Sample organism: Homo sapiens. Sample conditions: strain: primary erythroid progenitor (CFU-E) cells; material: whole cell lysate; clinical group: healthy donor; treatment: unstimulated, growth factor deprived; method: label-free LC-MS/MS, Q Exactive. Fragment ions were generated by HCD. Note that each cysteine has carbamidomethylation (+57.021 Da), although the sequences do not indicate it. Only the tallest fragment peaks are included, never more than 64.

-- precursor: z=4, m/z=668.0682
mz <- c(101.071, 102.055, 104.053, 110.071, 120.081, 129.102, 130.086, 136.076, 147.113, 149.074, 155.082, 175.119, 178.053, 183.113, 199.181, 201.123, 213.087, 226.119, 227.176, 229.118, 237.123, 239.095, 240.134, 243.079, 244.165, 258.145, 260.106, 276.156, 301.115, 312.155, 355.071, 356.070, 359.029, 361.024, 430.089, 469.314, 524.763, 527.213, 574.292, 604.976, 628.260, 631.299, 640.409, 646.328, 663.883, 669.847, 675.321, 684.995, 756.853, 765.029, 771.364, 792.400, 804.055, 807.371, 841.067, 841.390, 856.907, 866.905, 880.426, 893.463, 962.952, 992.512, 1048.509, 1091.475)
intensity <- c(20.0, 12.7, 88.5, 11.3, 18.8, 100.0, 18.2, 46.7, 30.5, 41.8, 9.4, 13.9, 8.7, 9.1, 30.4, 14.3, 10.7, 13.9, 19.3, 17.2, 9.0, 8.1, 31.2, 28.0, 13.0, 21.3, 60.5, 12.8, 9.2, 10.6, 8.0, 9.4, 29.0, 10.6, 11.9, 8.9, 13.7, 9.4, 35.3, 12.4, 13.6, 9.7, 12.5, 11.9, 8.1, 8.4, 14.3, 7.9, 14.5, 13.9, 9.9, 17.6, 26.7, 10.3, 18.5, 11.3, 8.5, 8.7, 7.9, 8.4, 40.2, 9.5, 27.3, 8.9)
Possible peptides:
- MQVEEKPDVTYSDVGGCKEQIEK 0.99
Chemical formula: C112H181N29O42S2
Monoisotopic mass: 2668.2360 Da
Precursor error: +2.9 ppm
Intensity explained: 58%
Bond coverage: 12 of 22
Measured neutral mass: 2668.244 Da
Assignments:
* 101.071 = immonium Q
* 102.055 = immonium E
* 104.053 = immonium M
* 129.102 = y1-H2O
* 130.086 = y1-NH3
* 136.076 = immonium Y
* 147.113 = y1
* 183.113 = VT-H2O internal
* 201.123 = VT internal
* 213.087 = PD internal
* 229.118 = VE internal
* 243.079 = b2-NH3
* 258.145 = y2-H2O
* 260.106 = b2
* 276.156 = y2
* 312.155 = y7(3+)
* 524.763 = y9(2+)
* 574.292 = y10(2+)
* 675.321 = y12(2+)
* 684.995 = y18(3+)
* 756.853 = y13(2+)
* 804.055 = y21(3+)
* 807.371 = y14(2+)
* 856.907 = y15(2+)
* 962.952 = y17(2+)
* 1048.509 = y9